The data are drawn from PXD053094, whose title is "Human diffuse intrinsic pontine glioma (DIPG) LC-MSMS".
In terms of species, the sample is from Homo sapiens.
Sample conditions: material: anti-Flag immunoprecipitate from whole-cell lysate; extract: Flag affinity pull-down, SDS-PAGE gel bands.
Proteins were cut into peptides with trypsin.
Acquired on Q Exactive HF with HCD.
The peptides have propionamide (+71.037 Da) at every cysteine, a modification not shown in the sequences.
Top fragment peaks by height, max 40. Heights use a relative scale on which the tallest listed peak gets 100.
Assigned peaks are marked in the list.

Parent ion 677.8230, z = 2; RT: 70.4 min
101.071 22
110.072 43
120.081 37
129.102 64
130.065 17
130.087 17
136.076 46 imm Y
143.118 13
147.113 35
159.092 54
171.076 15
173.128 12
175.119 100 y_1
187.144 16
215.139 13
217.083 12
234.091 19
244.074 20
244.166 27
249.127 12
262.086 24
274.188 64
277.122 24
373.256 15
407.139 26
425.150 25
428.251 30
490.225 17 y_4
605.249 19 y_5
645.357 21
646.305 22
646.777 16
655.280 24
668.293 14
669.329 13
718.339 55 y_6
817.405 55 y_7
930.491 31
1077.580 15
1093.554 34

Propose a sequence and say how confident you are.
CTYVVLDEADR
Est. probability: 0.98